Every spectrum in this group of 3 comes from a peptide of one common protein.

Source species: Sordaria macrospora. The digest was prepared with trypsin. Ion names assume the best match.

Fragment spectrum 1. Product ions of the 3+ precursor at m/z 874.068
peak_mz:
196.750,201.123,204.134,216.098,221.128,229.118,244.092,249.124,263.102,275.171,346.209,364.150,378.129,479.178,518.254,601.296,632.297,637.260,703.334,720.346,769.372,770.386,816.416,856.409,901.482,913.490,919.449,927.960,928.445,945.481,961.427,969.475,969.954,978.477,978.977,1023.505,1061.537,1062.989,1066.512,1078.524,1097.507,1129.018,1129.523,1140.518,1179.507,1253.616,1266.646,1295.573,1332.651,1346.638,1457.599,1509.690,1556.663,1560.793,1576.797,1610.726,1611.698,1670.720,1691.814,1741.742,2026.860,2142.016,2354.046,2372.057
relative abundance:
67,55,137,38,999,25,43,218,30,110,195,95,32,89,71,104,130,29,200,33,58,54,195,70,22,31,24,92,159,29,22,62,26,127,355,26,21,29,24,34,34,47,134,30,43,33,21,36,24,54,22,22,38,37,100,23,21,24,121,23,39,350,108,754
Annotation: 221.13 is a2+ | 2372.06 is y21+ | 2142.02 is y19+ | 249.12 is b2+ | 703.33 is y8+ | 816.42 is y9+ | 346.21 is y4+ | 204.13 is y2+ | 632.30 is y7+ | 978.48 is y18++ | 1691.81 is y16+ | 275.17 is y3+ | 2354.05 is y21-H2O+ | 1576.80 is y15+ | 364.15 is b3+ | 927.96 is y17++ | 479.18 is b4+ | 518.25 is y6+ | 969.48 is y18-H2O++ | 1129.02 is y20++ | 244.09 is internal-GDA | 378.13 is internal-FDD | 263.10 is internal-FD | 1062.99 is y19-NH3++ | 969.95 is y18-NH3++ | 919.45 is y17-NH3++ | 1332.65 is y13-NH3+ | 1061.54 is y11-NH3+
Rank 1: TFDDWTYDNLRDYVLANGDAAGK 99%

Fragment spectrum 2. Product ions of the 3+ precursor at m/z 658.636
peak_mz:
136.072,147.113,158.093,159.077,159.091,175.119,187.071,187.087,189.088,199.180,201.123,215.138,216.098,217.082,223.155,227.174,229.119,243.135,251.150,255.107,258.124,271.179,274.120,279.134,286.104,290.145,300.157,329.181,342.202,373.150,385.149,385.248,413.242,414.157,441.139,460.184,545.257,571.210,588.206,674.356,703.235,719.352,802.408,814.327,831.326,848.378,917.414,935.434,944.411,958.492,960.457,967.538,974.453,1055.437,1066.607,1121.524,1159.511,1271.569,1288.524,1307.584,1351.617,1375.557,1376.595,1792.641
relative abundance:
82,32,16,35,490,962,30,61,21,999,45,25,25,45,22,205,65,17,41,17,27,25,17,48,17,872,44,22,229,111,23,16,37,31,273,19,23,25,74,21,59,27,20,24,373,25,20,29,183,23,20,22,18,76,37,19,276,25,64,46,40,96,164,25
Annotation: 199.18 is a2+ | 175.12 is y1+ | 290.15 is y2+ | 159.09 is imm W | 831.33 is y6+ | 1159.51 is y9+ | 441.14 is y3+ | 342.20 is b3+ | 227.17 is b2+ | 944.41 is y7+ | 373.15 is internal-DAW | 1375.56 is y11+ | 1055.44 is y8-NH3+ | 588.21 is y4+ | 229.12 is internal-ID | 703.24 is y5+ | 201.12 is internal-ID-CO | 217.08 is internal-SE | 300.16 is internal-IDA | 413.24 is b4+ | 159.08 is internal-DA-CO | 187.07 is internal-DA | 258.12 is internal-AW | 216.10 is internal-SQ | 329.18 is internal-SQL | 189.09 is internal-SE-CO | 460.18 is internal-DAWS | 274.12 is internal-WS | 158.09 is y1-NH3+
Rank 1: LIDAWSESQLKDFC(triox)DR 90%

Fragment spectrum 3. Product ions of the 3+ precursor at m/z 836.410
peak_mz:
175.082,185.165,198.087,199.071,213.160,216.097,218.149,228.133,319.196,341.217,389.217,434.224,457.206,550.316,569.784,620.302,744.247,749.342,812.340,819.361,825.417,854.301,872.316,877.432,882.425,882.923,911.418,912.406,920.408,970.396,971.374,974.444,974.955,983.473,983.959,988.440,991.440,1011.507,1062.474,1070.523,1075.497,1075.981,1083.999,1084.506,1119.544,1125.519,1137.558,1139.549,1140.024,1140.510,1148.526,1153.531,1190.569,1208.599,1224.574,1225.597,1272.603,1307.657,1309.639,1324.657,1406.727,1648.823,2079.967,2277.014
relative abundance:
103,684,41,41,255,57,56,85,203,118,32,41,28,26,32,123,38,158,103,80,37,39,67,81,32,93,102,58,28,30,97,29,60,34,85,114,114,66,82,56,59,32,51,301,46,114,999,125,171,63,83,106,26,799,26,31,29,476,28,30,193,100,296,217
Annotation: 1137.56 is y9+ | 1208.60 is y10+ | 185.17 is a2+ | 1307.66 is y11+ | 2079.97 is y17+ | 213.16 is b2+ | 319.20 is y3+ | 1406.73 is y12+ | 749.34 is y6+ | 620.30 is y5+ | 341.22 is b3+ | 1648.82 is y14+ | 228.13 is internal-VQ | 877.43 is y7+ | 819.36 is internal-PYKEWD | 974.96 is y16-NH3++ | 1075.50 is y18-NH3++ | 216.10 is internal-QS | 218.15 is y2+ | 1084.00 is y18++ | 1119.54 is y9-H2O+ | 434.22 is y4+ | 198.09 is internal-QS-H2O | 983.47 is y16++ | 882.43 is y15++ | 389.22 is internal-PYK | 1190.57 is y10-H2O+
Rank 1: LVQSNW(ox)DNQVVAPYKEWDTAK 90%

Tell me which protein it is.
MSC1 protein (SMACR_07332, A0A8S8ZCX6).

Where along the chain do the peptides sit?
LVQSNWDNQVVAPYKEWDTAK (59-79), LIDAWSESQLKDFCDR (249-264), TFDDWTYDNLRDYVLANGDAAGK (379-401).

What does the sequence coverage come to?
60 of 561 residues, which is 11%.